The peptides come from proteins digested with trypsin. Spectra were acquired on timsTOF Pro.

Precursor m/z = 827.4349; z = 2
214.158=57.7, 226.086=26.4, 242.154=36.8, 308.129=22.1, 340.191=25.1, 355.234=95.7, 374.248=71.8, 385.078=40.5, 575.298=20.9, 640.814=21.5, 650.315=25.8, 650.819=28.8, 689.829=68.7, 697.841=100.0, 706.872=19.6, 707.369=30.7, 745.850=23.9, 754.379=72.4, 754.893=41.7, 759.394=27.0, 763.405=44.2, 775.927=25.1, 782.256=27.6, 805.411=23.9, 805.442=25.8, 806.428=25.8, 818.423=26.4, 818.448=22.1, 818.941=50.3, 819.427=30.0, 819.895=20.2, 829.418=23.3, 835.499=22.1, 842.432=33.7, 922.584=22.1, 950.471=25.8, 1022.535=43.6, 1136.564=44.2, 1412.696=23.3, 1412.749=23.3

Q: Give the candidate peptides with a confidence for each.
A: (cam)-AILYNYREAENLK - 85% / something unlisted - 15%

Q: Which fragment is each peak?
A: a2 at 214.16; b2 at 242.15; b3 at 355.23; b10++ at 640.81; y10++ at 650.32; y10++ iso1 at 650.82; b11++ at 697.84; y11++ at 706.87; y11++ iso1 at 707.37; b12++ at 754.38; y12-NH3++ at 754.89; y12++ at 763.41; parent-H2O++ at 818.42; y7-NH3 at 842.43; y8 at 1022.54; y9 at 1136.56; y11 at 1412.70

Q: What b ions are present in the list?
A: b2, b3, b10, b11 and b12.

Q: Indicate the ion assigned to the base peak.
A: That peak, m/z 697.841, is b11++: the first 11 residues (AILYNYREAEN), charge 2+.

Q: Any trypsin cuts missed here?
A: The enzyme failed to cut after R7, giving a count of 1.